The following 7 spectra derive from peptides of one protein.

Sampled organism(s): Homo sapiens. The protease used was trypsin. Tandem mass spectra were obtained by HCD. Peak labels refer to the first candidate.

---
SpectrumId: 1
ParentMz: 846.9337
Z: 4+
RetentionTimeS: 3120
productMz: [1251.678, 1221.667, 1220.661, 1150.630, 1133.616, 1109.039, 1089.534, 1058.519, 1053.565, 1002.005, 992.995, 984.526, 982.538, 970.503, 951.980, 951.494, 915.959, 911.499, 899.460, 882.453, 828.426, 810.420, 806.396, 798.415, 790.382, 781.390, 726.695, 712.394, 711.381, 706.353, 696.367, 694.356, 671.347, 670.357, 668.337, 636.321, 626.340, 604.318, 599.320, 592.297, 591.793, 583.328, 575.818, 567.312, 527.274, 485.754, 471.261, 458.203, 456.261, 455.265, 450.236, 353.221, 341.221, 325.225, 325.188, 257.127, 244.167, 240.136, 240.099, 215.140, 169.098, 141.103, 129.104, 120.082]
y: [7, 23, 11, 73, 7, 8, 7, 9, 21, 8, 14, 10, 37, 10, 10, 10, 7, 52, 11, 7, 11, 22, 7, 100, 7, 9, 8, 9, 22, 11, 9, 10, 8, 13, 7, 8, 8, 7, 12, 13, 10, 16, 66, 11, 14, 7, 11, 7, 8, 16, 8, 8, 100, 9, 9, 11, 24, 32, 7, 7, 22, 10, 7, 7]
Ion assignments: y2 at 244.17 | y3 at 341.22 | y4 at 455.27 | y5 at 583.33 | y6 at 711.38 | y7 at 798.42 | y8 at 911.50 | y9 at 982.54 | y11 at 1150.63 | y11++ at 575.82 | y12 at 1251.68 | y12++ at 626.34 | b2 at 215.14 | b4 at 471.26 | b5 at 599.32 | b6 at 670.36 | b8 at 828.43 | b9 at 899.46 | b10 at 970.50 | b19++ at 915.96 | b21++ at 1002.01 | y1-H2O at 129.10 | y6-NH3 at 694.36 | y7-NH3 at 781.39 | b3-H2O at 325.19 | b8-H2O at 810.42 | b21-H2O++ at 993.00 | b22-H2O++ at 1058.52 | b23-H2O++ at 1109.04 | PA-CO internal at 141.10 | PA internal at 169.10 | PAA internal at 240.14 | QQ internal at 257.13 | PAAI internal at 353.22 | SQQN internal at 458.20
Sequence: LTQQQASAAATEASAMAKAATMTPAAISQQNPPK (confidence 0.99)

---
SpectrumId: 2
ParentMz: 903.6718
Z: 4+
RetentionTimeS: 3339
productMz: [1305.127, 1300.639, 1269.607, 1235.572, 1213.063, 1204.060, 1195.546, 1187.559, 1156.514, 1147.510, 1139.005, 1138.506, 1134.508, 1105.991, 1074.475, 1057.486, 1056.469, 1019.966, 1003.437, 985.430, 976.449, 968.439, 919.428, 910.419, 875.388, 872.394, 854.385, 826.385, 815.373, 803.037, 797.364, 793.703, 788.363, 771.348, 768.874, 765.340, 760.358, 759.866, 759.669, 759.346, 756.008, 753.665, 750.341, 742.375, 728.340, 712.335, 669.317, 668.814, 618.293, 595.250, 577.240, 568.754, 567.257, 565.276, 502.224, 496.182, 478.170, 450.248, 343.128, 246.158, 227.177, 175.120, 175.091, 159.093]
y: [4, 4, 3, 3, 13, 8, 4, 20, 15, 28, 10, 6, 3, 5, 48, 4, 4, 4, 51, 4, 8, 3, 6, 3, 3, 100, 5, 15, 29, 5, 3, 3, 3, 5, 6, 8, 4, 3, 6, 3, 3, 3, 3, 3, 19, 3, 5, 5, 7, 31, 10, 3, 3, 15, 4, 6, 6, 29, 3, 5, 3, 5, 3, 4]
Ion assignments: y1 at 175.12 | y2 at 246.16 | y4 at 450.25 | y5 at 565.28 | y6 at 728.34 | y7 at 815.37 | y8 at 872.39 | y9 at 1003.44 | y9++ at 502.22 | y10 at 1074.48 | y11 at 1187.56 | y12 at 1300.64 | b5 at 496.18 | b6 at 595.25 | b11++ at 568.75 | b12 at 1235.57 | b12++ at 618.29 | b13++ at 668.81 | b14++ at 712.34 | b15++ at 768.87 | b16++ at 826.39 | b17++ at 919.43 | b18++ at 976.45 | b19++ at 1019.97 | b21++ at 1105.99 | b22++ at 1156.51 | b22+++ at 771.35 | b23++ at 1213.06 | b24++ at 1269.61 | b25++ at 1305.13 | y7-H2O at 797.36 | y8-H2O at 854.39 | y9-H2O at 985.43 | y10-H2O at 1056.47 | b5-H2O at 478.17 | b6-H2O at 577.24 | b15-H2O++ at 759.87 | b15-NH3++ at 760.36 | b17-H2O++ at 910.42 | b22-H2O++ at 1147.51 | b23-H2O++ at 1204.06 | a6 at 567.26 | LL internal at 227.18 | imm. W at 159.09 | b13++ iso1 at 669.32
Sequence: EGGHDVPSNKDVTSLDWNSDGTLLAMGSYDGFAR (confidence 0.99)

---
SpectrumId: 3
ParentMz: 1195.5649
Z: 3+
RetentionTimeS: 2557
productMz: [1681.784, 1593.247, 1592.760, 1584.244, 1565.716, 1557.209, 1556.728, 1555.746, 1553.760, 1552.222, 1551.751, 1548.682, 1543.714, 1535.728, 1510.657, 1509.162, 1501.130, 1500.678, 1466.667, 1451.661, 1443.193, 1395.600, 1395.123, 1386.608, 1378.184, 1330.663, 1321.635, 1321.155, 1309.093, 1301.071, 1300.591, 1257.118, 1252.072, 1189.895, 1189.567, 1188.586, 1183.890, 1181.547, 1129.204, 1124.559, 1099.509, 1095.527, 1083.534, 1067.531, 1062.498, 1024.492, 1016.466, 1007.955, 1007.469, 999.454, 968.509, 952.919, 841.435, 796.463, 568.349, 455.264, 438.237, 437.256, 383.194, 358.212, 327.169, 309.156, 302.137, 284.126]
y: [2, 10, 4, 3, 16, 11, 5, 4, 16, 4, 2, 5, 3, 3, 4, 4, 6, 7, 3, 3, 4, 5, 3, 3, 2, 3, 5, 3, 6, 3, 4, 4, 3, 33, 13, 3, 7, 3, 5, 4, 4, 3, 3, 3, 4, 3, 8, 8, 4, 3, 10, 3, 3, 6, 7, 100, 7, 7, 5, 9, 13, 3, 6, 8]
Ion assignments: y3 at 358.21 | y4 at 455.26 | y5 at 568.35 | y7 at 796.46 | y9 at 968.51 | y10 at 1083.53 | y14 at 1553.76 | y15++ at 841.44 | y19++ at 1067.53 | y21++ at 1188.59 | y22++ at 1257.12 | y24++ at 1321.16 | y25++ at 1378.18 | y28++ at 1535.73 | y29++ at 1592.76 | b3 at 302.14 | b14 at 1451.66 | b19++ at 1016.47 | b24++ at 1309.09 | b26++ at 1395.12 | b28++ at 1509.16 | b29++ at 1565.72 | y4-H2O at 437.26 | y4-NH3 at 438.24 | y29-NH3++ at 1584.24 | b3-H2O at 284.13 | b4-H2O at 383.19 | b15-NH3 at 1548.68 | b19-H2O++ at 1007.47 | b19-NH3++ at 1007.96 | b24-NH3++ at 1300.59 | b26-NH3++ at 1386.61 | b28-NH3++ at 1500.68 | b29-H2O++ at 1556.73 | b29-NH3++ at 1557.21 | precursor-H2O+++ at 1189.57 | precursor-NH3+++ at 1189.90 | PPN internal at 309.16
Sequence: EATVNGEENGAHEINNHSKPMEIDGDVEIPPNK (confidence 0.99)

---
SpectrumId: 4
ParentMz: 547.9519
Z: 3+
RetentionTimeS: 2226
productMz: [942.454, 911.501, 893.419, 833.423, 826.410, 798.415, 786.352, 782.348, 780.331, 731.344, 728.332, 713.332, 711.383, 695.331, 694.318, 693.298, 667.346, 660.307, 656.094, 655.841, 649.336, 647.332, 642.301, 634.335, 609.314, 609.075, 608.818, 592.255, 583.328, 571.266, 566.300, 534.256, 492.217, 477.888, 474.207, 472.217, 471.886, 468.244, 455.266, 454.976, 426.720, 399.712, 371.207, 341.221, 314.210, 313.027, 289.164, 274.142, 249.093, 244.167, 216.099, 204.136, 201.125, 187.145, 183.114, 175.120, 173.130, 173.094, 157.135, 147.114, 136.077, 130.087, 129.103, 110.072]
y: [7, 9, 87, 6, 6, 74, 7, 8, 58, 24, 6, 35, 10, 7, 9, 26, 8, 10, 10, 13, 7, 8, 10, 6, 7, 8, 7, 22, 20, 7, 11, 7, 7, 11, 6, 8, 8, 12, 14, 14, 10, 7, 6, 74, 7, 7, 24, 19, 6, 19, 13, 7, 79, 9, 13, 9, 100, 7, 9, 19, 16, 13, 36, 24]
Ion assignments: y1 at 147.11 | y2 at 244.17 | y3 at 341.22 | y4 at 455.27 | y5 at 583.33 | y6 at 711.38 | y7 at 798.42 | y7++ at 399.71 | y8 at 911.50 | b5 at 492.22 | b7 at 660.31 | b8 at 731.34 | y1-H2O at 129.10 | y1-NH3 at 130.09 | y5-NH3 at 566.30 | b5-H2O at 474.21 | b7-H2O at 642.30 | b8-CH4SO at 667.35 | b8-H2O at 713.33 | b9-H2O at 826.41
Sequence: AATM(+15.99)TPAAISQQNPPK (confidence 0.99)

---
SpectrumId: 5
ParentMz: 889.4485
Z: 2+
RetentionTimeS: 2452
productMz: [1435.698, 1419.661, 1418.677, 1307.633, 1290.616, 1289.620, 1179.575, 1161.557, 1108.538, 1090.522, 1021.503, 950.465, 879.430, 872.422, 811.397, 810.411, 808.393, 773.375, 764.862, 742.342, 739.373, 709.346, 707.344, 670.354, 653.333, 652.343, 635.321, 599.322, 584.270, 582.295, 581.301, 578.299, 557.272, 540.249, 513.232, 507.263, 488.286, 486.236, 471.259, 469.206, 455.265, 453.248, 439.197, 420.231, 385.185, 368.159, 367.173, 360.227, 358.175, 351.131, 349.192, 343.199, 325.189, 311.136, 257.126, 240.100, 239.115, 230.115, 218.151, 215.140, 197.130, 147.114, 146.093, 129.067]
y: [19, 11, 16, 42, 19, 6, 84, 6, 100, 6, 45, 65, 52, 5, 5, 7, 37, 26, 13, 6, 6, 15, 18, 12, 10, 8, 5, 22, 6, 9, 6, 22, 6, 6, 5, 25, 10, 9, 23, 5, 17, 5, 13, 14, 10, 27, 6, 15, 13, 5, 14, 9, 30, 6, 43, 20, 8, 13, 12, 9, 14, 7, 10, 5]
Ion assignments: y1 at 147.11 | y2 at 218.15 | y3 at 349.19 | y4 at 420.23 | y5 at 507.26 | y6 at 578.30 | y7 at 707.34 | y8 at 808.39 | y9 at 879.43 | y10 at 950.47 | y11 at 1021.50 | y12 at 1108.54 | y13 at 1179.58 | y14 at 1307.63 | y15 at 1435.70 | b2 at 215.14 | b3 at 343.20 | b4 at 471.26 | b5 at 599.32 | b6 at 670.35 | y12-H2O at 1090.52 | y13-H2O at 1161.56 | y14-H2O at 1289.62 | y14-NH3 at 1290.62 | y15-NH3 at 1418.68 | y15-H2O++ at 709.35 | y16-H2O++ at 773.38 | b2-H2O at 197.13 | b3-H2O at 325.19 | b4-H2O at 453.25 | b5-NH3 at 582.30 | b6-H2O at 652.34 | b6-NH3 at 653.33 | b7-H2O at 739.37 | b8-H2O at 810.41 | b8-NH3 at 811.40 | TQ internal at 230.12 | QQ internal at 257.13 | TQQ internal at 358.18 | QQQ internal at 385.19 | TQQQ internal at 486.24
Sequence: LTQQQASAAATEASAMAK (confidence 0.99)

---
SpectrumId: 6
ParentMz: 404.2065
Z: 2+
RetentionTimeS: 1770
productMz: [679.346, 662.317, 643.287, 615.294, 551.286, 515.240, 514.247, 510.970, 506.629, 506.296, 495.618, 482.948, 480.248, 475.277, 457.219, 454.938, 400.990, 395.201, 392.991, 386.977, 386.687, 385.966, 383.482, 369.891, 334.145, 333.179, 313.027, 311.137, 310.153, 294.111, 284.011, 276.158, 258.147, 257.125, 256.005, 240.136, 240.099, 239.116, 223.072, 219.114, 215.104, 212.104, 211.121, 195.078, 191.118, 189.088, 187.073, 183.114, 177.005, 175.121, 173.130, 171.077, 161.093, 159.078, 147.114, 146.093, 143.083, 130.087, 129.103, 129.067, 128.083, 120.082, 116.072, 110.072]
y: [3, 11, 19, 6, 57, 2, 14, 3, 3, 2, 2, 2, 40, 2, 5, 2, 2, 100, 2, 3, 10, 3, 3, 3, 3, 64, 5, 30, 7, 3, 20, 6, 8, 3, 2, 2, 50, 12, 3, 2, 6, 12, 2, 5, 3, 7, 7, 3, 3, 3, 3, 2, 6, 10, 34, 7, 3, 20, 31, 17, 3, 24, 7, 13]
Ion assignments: y1 at 147.11 | y2 at 276.16 | y3 at 333.18 | y4 at 480.25 | y5 at 551.29 | y6 at 679.35 | b2 at 257.13 | y1-H2O at 129.10 | y1-NH3 at 130.09 | y2-H2O at 258.15 | y6-NH3 at 662.32 | b2-H2O at 239.12 | b2-NH3 at 240.10 | b3-H2O at 310.15 | b3-NH3 at 311.14 | b4-H2O at 457.22 | b5-H2O at 514.25 | b6-H2O at 643.29 | precursor-H2O++ at 395.20 | GE-CO internal at 159.08 | GE internal at 187.07 | AF-CO internal at 191.12 | AF internal at 219.11 | FGE internal at 334.15 | imm. F at 120.08
Sequence: QQAFGEK (confidence 0.99)

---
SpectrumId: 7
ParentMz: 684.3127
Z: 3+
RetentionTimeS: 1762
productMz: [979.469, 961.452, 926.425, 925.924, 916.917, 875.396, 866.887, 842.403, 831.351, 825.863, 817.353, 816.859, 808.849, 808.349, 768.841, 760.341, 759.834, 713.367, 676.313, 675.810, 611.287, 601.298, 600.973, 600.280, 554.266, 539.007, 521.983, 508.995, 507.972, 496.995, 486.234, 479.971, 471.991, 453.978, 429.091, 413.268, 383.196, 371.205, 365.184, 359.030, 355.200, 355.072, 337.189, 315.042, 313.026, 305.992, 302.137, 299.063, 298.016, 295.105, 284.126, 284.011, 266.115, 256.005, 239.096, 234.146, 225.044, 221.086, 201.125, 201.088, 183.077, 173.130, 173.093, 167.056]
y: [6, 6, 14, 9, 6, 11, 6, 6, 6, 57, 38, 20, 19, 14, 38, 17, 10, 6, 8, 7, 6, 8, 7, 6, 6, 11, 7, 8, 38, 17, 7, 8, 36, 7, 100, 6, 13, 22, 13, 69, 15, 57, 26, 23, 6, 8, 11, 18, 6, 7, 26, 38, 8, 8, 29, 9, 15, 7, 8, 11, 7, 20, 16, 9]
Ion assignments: y2 at 234.15 | y3 at 371.21 | y4 at 486.23 | y5 at 600.28 | y6 at 713.37 | y7 at 842.40 | y8 at 979.47 | y10++ at 554.27 | y11++ at 611.29 | y12++ at 675.81 | y14++ at 768.84 | y15++ at 825.86 | y16++ at 875.40 | y17++ at 925.92 | y18++ at 961.45 | b2 at 201.09 | b3 at 302.14 | y14-H2O++ at 759.83 | y15-H2O++ at 816.86 | y15-NH3++ at 817.35 | y16-NH3++ at 866.89 | y17-H2O++ at 916.92 | b2-H2O at 183.08 | b3-H2O at 284.13 | b4-H2O at 383.20 | a2 at 173.09 | y12++ iso1 at 676.31 | y14-H2O++ iso1 at 760.34 | y17++ iso1 at 926.43
Sequence: EATVNGEENGAHEINN(+0.98)HSK (confidence 0.95); else EATVNGEENGAHEIN(+0.98)NHSK (confidence 0.05)

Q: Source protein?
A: F-box-like/WD repeat-containing protein TBL1Y (TBL1Y, Q9BQ87).

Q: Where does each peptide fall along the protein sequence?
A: QQAFGEK (96-102), LTQQQASAAATEASAMAK (103-120), LTQQQASAAATEASAMAKAATMTPAAISQQNPPK (103-136), AATMTPAAISQQNPPK (121-136), EATVNGEENGAHEINNHSK (139-157), EATVNGEENGAHEINNHSKPMEIDGDVEIPPNK (139-171), EGGHDVPSNKDVTSLDWNSDGTLLAMGSYDGFAR (227-260).

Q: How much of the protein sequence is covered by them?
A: Covered: 108 of 522 residues = 21%.